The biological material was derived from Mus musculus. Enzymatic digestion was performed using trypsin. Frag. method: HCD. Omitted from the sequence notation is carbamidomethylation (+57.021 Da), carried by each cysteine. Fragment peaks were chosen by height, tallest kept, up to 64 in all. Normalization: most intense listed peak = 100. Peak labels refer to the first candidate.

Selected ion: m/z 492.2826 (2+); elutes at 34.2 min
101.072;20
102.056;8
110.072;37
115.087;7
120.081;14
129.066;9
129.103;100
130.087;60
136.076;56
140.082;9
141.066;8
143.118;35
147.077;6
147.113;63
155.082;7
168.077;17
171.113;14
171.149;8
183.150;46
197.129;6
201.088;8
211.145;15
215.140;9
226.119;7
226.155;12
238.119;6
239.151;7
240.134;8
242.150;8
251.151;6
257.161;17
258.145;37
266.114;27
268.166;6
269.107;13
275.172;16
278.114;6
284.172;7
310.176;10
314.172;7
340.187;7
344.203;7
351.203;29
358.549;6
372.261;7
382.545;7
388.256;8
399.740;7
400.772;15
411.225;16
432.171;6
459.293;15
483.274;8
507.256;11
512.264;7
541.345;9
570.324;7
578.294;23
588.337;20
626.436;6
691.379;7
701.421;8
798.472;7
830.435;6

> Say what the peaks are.
y1 (147.113); y2 (275.172); y3 (388.256); y4 (459.293); y5 (588.337); y6 (701.421); y7 (798.472); y7++ (399.740); y1-H2O (129.103); y1-NH3 (130.087); y2-H2O (257.161); y2-NH3 (258.145); y5-H2O (570.324); b2-H2O (168.077); b3-NH3 (266.114); b5-H2O (507.256); b6-H2O (578.294); b7-H2O (691.379); a1 (101.072); precursor-H2O++ (483.274); int GPI (268.166); int IEA (314.172); int PIE (340.187); int PIEA (411.225); immonium E (102.056)

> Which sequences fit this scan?
QGPIEAIQK
Posterior probability: 90%
Alternatives: none

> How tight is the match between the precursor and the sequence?
Referenced to the computed m/z of 492.2796, the error is +6.0 ppm.

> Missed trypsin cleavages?
No.

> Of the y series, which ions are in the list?
y1, y2, y3, y4, y5, y6 and y7.